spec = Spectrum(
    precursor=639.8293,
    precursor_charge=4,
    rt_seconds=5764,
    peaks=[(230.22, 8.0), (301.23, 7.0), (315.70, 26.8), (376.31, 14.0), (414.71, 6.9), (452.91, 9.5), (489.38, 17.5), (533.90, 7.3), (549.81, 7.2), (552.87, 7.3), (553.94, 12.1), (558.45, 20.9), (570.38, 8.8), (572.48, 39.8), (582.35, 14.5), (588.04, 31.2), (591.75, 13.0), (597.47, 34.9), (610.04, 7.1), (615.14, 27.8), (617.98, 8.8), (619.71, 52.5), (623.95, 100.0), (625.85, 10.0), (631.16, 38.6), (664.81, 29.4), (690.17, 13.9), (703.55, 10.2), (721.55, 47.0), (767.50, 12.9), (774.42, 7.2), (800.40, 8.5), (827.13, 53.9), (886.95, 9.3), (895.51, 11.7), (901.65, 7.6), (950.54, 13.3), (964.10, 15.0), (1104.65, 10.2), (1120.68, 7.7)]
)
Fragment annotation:
ion	m/z
b3++	315.70
y1	376.31
y5++	452.91
y2	489.38
b7++	533.90
y7++	558.45
b13+++	597.47
y8++ or b8++	615.14
b9++ or y9++	664.81
b15+++	690.17
b10++	721.55
y4	767.50
y11++	774.42
b12++	827.13
b13++	895.51
y14++	964.10
Candidates:
- (tmt)-REDESYGYVLPNHMM(ox)LK(tmt), likely
- (tmt)-REDESYGYVLPNHM(ox)MLK(tmt), long shot
Localization is not certain.
Organism: Homo sapiens

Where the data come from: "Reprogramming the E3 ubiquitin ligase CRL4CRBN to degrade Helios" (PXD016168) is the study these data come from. This sample is of Homo sapiens origin. Recorded for this sample: run type: fraction series; strain: Jurkat; material: cells; health: T-cell acute lymphoblastic leukemia cell line; time: 4 hours; tmt channels: vehicle (DMSO) x3, ALV1 1 µM, ALV2 1 µM; fraction: 15. Proteolytic enzyme: trypsin. Spectra from Orbitrap Fusion Lumos, fragmentation method CID. Expect fragment mass errors of up to 0.5 m/z.